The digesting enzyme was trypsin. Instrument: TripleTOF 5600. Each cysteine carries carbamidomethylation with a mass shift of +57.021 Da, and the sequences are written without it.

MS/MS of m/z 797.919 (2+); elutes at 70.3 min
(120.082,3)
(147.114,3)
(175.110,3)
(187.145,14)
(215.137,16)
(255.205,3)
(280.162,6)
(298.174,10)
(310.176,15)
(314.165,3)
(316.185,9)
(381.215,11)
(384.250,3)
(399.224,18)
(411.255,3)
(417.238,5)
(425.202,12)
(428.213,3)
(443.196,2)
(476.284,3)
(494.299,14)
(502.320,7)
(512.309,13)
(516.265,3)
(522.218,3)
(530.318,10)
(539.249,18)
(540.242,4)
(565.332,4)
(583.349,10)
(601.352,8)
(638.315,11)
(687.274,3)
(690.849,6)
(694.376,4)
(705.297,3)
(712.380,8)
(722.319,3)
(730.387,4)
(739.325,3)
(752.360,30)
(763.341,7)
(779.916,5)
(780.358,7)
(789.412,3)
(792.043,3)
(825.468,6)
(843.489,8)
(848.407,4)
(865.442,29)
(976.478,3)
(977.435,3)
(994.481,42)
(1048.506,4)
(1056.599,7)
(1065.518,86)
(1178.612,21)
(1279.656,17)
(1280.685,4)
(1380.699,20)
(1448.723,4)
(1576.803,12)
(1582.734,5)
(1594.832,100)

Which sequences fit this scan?
- TLTTLAELNVNDYK	0.99

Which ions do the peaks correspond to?
p 1594.832, y9 1065.518, y8 994.481, y6 752.360, y7 865.442, y10 1178.612, y12 1380.699, y4 539.249, b4-18 399.224, y11 1279.656, b2 215.137, y2 310.176, a2 187.145, b5-18 512.309, y3 425.202, y5 638.315, b6-18 583.349, b5 530.318, b3-18 298.174, b3 316.185, b6 601.352, b8 843.489, b7-18 712.380, b10 1056.599, a5 502.320, b8-18 825.468, y12^2 690.849, b4 417.238, b7 730.387, y9-17 1048.506, b13 1448.723, y7-17 848.407, y4-17 522.218, internal AELN 428.213, p-17^2 789.412, y1 147.114, y8-18 976.478

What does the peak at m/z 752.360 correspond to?
mz=752.360; ion=y6; description=the last 6 residues (NVNDYK), charge 1+

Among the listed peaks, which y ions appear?
y1, y2, y3, y4, y5, y6, y7, y8, y9, y10, y11 and y12.

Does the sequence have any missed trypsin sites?
Missed sites: 0.

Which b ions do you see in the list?
b2, b3, b4, b5, b6, b7, b8, b10 and b13.